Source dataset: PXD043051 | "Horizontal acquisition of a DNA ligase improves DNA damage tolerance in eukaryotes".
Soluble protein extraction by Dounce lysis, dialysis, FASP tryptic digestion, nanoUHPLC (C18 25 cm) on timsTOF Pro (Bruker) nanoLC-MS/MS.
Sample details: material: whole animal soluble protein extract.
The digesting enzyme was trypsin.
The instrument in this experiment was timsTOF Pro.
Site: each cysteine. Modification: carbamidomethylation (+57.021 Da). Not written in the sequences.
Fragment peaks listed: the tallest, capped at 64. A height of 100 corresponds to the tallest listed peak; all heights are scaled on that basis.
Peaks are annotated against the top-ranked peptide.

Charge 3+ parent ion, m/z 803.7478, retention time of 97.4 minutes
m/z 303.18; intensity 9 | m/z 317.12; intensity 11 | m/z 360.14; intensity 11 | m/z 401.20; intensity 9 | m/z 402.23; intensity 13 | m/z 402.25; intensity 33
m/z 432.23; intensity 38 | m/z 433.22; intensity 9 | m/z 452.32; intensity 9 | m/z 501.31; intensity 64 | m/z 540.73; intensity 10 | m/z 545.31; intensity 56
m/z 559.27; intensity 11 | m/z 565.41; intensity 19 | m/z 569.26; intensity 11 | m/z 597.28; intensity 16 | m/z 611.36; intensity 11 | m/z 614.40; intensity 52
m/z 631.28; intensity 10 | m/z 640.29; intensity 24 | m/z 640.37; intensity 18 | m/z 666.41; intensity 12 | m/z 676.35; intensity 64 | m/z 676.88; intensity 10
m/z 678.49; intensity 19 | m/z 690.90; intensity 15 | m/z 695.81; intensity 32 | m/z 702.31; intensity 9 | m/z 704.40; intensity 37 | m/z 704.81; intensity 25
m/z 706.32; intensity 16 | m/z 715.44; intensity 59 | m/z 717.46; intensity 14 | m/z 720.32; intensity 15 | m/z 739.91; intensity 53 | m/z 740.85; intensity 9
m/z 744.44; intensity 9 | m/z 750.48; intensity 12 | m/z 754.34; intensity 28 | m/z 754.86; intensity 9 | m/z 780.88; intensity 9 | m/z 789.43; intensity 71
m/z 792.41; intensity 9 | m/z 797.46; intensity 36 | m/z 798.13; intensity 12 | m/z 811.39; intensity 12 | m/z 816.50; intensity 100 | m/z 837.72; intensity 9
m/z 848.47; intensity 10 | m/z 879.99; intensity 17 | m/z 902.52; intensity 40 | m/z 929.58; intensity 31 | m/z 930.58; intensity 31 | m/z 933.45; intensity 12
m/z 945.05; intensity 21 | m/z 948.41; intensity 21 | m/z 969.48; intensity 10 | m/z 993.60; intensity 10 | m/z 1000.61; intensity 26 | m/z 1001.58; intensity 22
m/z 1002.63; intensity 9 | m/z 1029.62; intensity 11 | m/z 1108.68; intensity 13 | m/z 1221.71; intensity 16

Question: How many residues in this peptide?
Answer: The peptide is 20 residues long.

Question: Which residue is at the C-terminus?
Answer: Arginine, written R.

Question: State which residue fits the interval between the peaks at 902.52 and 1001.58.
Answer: Difference 99.06, in line with valine (V) (residue mass 99.07).

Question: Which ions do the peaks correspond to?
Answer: y(2) 303.18 | y(3) 432.23 | y(4) 545.31 | y(5) 676.35 | y(6) 789.43 | y(7) 902.52 | y(8) 1001.58 | b(6) 720.32 | b(8) 948.41 | b(11)^2+ 640.29 | b(12)^2+ 704.81 | b(13)^2+ 754.34 | b(6)-H2O 702.31 | b(11)-H2O^2+ 631.28 | b(12)-H2O^2+ 695.81 | internal PMM 360.14

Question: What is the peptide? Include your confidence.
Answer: EFDKAEPMMISEVLLMLEQR [90%]
Looks chimeric with: KPLLIIAEDIDGEALTTLVLNR, 3+, precursor 803.13. Ions: y(3) 402.25 | y(4) 501.31 | b(5) 565.41 | y(5) 614.40 | b(6) 678.49 | y(6) 715.44 | y(7) 816.50 | y(8) 929.58 | b(9) 993.60 | y(9) 1000.61 | b(11) 1221.71